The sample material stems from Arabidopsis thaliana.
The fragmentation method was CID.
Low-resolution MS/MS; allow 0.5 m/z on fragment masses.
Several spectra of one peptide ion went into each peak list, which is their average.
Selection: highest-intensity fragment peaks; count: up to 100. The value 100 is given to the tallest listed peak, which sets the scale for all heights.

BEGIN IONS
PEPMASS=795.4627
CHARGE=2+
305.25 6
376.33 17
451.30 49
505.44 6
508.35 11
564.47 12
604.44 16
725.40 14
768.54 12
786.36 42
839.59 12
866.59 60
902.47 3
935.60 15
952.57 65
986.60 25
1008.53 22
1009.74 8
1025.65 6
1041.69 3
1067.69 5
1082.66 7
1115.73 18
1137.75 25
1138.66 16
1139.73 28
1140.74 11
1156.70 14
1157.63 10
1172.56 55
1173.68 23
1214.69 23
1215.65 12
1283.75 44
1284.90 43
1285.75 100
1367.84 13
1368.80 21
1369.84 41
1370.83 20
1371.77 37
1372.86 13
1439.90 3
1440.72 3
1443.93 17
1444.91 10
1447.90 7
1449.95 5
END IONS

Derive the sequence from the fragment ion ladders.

Taking the precursor at m/z 795.4627 with its charge of 2+, we get a neutral mass of 1588.911 Da.

From the C-terminus, the y series, with water plus one proton (19.018) as its origin:
y1 451.30: +432.28 = K(+304.21)
y? 839.59: +388.29 = an unread stretch
y? 986.60: +147.01 = F
y? 1172.56: +185.96 = possibly W, or A + D, or E + G, or S + V (order not shown)
The whole peptide (MH+) lies 417.36 above the last y ion, matching L/I with the terminal +304.21

Start at 1.007 (a proton) and follow the b series from the N-terminus:
b2 505.44: +504.43 = possibly A + E, or C + P, or L/I + S, or T + V, after taking off the terminal +304.21 (order not shown)
b3 604.44: +99.00 = V
b5 866.59: +262.15 = possibly D + F, or D + M(+15.99), or M + M, or V + Y (order not shown)
b7 1008.53: +141.94 = tentatively A + A
b8 1139.73: +131.20 = M
Interval from the last b ion to the full peptide (MH+ less H2O): 432.18 = K(+304.21)

Given the precursor mass, the b ion at 505.44 and the y ion at 1172.56 break bonds that are 87.07 apart: S
Given the precursor mass, the b ion at 866.59 and the y ion at 839.59 break bonds that are 115.25 apart: D

What the steps support is (+304.21)-LSVFD[141.94 Da]MK(+304.21); they leave the rest open. L is written for L/I.

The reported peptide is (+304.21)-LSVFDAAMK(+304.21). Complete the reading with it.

AA weighs 142.074, for the gap of 141.94.
Calculated mass 1588.911 Da; observed 1588.911 Da.

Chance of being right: 0.99
Matched peaks:
- 451.30: y1
- 505.44: b2
- 564.47: y2-18
- 604.44: b3
- 786.36: prec-18^2
- 839.59: y5
- 866.59: b5
- 986.60: y6
- 1008.53: b7
- 1067.69: y7-18
- 1139.73: b8
- 1140.74: b8+i
- 1172.56: y8
- 1173.68: y8+i